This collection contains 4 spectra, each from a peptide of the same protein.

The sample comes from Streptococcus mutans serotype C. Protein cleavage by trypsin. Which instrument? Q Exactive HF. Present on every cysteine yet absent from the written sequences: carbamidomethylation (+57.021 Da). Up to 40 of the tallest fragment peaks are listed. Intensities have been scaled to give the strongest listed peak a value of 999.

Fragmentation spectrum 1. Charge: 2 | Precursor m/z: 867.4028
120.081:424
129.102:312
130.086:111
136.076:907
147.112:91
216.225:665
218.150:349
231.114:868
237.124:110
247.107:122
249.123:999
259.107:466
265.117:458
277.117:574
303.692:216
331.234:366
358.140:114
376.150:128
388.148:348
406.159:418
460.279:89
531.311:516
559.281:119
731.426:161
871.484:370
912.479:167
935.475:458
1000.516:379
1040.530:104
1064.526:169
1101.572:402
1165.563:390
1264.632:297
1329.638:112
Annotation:
immonium F	120.081
y1-H2O+	129.102
y1-NH3+	130.086
immonium Y	136.076
y1+	147.112
y2+	218.150
int. YT-CO	237.124
int. YT-H2O	247.107
a2+	249.123
b2-H2O+	259.107
int. YT	265.117
b2+	277.117
y3+	331.234
b3-H2O+	388.148
b3+	406.159
y4+	460.279
y5+	531.311
y7+	731.426
y9-CH4SO+	871.484
y9+	935.475
y10+	1064.526
y11-CH4SO+	1101.572
y11+	1165.563
y12-CH4SO+	1264.632
Best match: EFEYTEGM(ox)TVAEIAK (almost certain)

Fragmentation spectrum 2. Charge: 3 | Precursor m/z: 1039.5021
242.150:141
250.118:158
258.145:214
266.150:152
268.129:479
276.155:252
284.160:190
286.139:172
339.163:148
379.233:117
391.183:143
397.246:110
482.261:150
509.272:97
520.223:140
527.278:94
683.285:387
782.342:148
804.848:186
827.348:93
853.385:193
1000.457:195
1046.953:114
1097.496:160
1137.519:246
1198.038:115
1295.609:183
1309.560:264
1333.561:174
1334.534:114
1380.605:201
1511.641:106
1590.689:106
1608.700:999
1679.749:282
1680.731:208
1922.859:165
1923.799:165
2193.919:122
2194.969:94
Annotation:
b3+	242.150
y2-H2O+	258.145
int. PVS-H2O	266.150
int. PST-H2O	268.129
y2+	276.155
int. PVS	284.160
int. PST	286.139
y3+	391.183
int. PVSI	397.246
int. PSTPV	482.261
b6-H2O+	509.272
y4+	520.223
b6+	527.278
y5+	683.285
y6+	782.342
y14++	804.848
y7+	853.385
y8+	1000.457
y19++	1046.953
y20++	1097.496
y9+	1137.519
y24++	1295.609
y11+	1309.560
y12+	1380.605
y13+	1511.641
y14-H2O+	1590.689
y14+	1608.700
y15+	1679.749
y17+	1922.859
Best match: VAAPSTPVSITGLNEAPMAGDHFAVYEDEK (almost certain)

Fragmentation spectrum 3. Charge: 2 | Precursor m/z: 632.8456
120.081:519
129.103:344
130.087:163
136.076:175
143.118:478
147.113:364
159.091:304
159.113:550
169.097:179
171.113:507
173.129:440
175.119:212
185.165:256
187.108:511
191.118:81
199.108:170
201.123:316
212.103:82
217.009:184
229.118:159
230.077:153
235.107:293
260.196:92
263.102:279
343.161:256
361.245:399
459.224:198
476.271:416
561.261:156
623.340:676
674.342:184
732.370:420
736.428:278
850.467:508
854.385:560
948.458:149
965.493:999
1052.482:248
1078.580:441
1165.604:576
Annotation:
immonium F	120.081
y1-H2O+	129.103
y1-NH3+	130.087
y1+	147.113
a2+	159.113
b2-H2O+	169.097
int. SL-CO	173.129
b2+	187.108
int. SL	201.123
int. LD	229.118
int. DN	230.077
int. FD-CO	235.107
y2+	260.196
int. FD	263.102
int. LDN	343.161
y3+	361.245
y4+	476.271
y5+	623.340
y6+	736.428
y7+	850.467
y8+	965.493
y9+	1078.580
y10+	1165.604
Best match: VSLDNLFDTLK (almost certain)

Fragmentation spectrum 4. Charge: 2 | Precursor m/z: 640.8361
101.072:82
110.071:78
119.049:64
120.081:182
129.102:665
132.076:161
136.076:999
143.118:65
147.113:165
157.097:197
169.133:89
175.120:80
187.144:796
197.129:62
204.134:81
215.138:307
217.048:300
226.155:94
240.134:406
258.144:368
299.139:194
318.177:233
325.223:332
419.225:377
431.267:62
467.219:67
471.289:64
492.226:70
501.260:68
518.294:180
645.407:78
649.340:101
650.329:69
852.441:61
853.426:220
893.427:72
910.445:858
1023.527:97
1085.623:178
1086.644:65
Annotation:
immonium F	120.081
a2+	129.102
y1+	147.113
b2+	157.097
int. TI-CO	187.144
int. TI-H2O	197.129
y2+	204.134
int. TI	215.138
b3-H2O+	240.134
b3+	258.144
y3+	318.177
y4+	419.225
y5+	518.294
y6+	649.340
y8+	853.426
y9-NH3+	893.427
y9+	910.445
y10+	1023.527
Best match: VGTIGGFMVTNGK (almost certain)

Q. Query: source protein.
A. Translation initiation factor IF-2 (infB, Q8DVP9).

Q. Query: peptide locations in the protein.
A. EFEYTEGMTVAEIAK (334-348), VAAPSTPVSITGLNEAPMAGDHFAVYEDEK (648-677), VSLDNLFDTLK (701-711), VGTIGGFMVTNGK (838-850).

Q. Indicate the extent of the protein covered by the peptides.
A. They account for 69 of the protein's 916 residues (8%).